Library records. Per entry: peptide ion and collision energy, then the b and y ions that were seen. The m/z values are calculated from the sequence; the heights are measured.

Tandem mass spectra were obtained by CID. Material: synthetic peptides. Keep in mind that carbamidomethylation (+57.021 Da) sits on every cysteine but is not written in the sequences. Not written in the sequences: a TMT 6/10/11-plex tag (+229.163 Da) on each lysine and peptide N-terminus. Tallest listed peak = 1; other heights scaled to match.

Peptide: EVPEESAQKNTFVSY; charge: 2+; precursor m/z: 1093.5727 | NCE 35
<pre>
#1 359.213; 0.12 [b1+]
#2 458.281; 0.24 [b2+]
#3 684.377; 0.06 [b4+]
#4 728.906; 0.11 [b9++]
#5 730.341; 0.01 [y6+]
#6 785.927; 0.17 [b10++]
#7 813.419; 0.14 [b5+]
#8 836.451; 0.15 [b11++]
#9 864.936; 0.03 [y13++]
#10 900.451; 0.11 [b6+]
#11 909.986; 0.64 [b12++]
#12 914.470; 0.03 [y14++]
#13 959.520; 1.00 [b13++]
#14 971.488; 0.05 [b7+]
#15 1003.036; 0.44 [b14++]
#16 1099.547; 0.04 [b8+]
#17 1215.657; 0.06 [y8+]
#18 1286.694; 0.06 [y9+]
#19 1373.726; 0.13 [y10+]
#20 1456.805; 0.04 [b9+]
#21 1502.769; 0.07 [y11+]
#22 1570.848; 0.02 [b10+]
#23 1631.811; 0.01 [y12+]
#24 1728.864; 0.50 [y13+]
#25 1827.933; 0.09 [y14+]
</pre>

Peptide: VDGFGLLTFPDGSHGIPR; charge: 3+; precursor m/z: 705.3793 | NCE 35
<pre>
#1 272.172; 0.08 [y2+]
#2 290.172; 0.03 [y5++]
#3 329.239; 0.02 [b1+]
#4 362.198; 0.06 [y7++]
#5 385.256; 0.02 [y3+]
#6 419.712; 0.01 [y8++]
#7 442.277; 0.10 [y4+]
#8 444.266; 0.06 [b2+]
#9 468.238; 0.22 [y9++]
#10 501.287; 0.02 [b3+]
#11 541.773; 0.20 [y10++]
#12 579.336; 0.05 [y5+]
#13 592.296; 0.10 [y11++]
#14 648.355; 0.14 [b4+]
#15 666.368; 0.02 [y6+]
#16 723.390; 0.11 [y7+]
#17 818.461; 0.44 [b6+]
#18 835.936; 0.02 [y16++]
#19 836.930; 0.04 [b14++]
#20 838.417; 0.09 [y8+]
#21 865.441; 0.08 [b15++]
#22 921.983; 0.28 [b16++]
#23 931.545; 0.16 [b7+]
#24 935.469; 1.00 [y9+]
#25 1032.593; 0.13 [b8+]
#26 1082.538; 0.12 [y10+]
#27 1179.661; 0.09 [b9+]
#28 1183.585; 0.08 [y11+]
#29 1391.741; 0.03 [b11+]
</pre>

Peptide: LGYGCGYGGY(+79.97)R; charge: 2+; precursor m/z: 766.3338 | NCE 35
<pre>
#1 343.254; 0.50 [b1+]
#2 376.642; 0.25 [y6++]
#3 400.276; 0.35 [b2+]
#4 418.149; 0.07 [y2+]
#5 456.657; 0.01 [y7++]
#6 475.170; 0.07 [y3+]
#7 485.168; 0.01 [y8++]
#8 532.192; 0.45 [y4+]
#9 563.339; 0.51 [b3+]
#10 566.700; 0.02 [y9++]
#11 595.210; 0.04 [y10++]
#12 620.361; 0.49 [b4+]
#13 695.255; 0.38 [y5+]
#14 752.276; 0.54 [y6+]
#15 780.391; 0.28 [b5+]
#16 837.413; 0.44 [b6+]
#17 912.307; 0.11 [y7+]
#18 969.328; 0.70 [y8+]
#19 1000.476; 1.00 [b7+]
#20 1057.497; 0.34 [b8+]
#21 1114.519; 0.29 [b9+]
#22 1132.392; 0.29 [y9+]
#23 1189.413; 0.95 [y10+]
#24 1357.549; 0.33 [b10+]
</pre>

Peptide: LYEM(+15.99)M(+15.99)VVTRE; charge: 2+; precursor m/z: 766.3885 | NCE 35
<pre>
#1 304.162; 0.08 [y2+]
#2 343.254; 0.56 [b1+]
#3 405.209; 0.14 [y3+]
#4 504.278; 0.14 [y4+]
#5 506.318; 0.33 [b2+]
#6 603.346; 0.13 [y5+]
#7 635.360; 1.00 [b3+]
#8 692.862; 0.79 [b9++]
#9 750.381; 0.12 [y6+]
#10 782.396; 0.10 [b4+]
#11 897.417; 0.41 [y7+]
#12 929.431; 0.14 [b5+]
#13 1026.459; 0.13 [y8+]
#14 1028.499; 0.23 [b6+]
#15 1127.568; 0.37 [b7+]
#16 1189.523; 0.55 [y9+]
#17 1228.615; 0.13 [b8+]
</pre>

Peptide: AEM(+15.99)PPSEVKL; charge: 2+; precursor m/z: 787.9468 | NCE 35
<pre>
#1 301.207; 0.13 [b1+]
#2 402.755; 0.09 [y5++]
#3 430.250; 0.51 [b2+]
#4 489.360; 0.15 [y2+]
#5 499.808; 0.08 [y7++]
#6 577.285; 0.44 [b3+]
#7 588.428; 0.22 [y3+]
#8 637.847; 0.01 [y9++]
#9 674.338; 0.07 [b4+]
#10 717.471; 0.03 [y4+]
#11 722.400; 0.44 [b9++]
#12 771.391; 0.02 [b5+]
#13 804.503; 0.04 [y5+]
#14 858.423; 0.02 [b6+]
#15 901.556; 0.12 [y6+]
#16 987.465; 0.11 [b7+]
#17 998.608; 1.00 [y7+]
#18 1086.534; 0.07 [b8+]
#19 1145.644; 0.21 [y8+]
#20 1274.686; 0.05 [y9+]
</pre>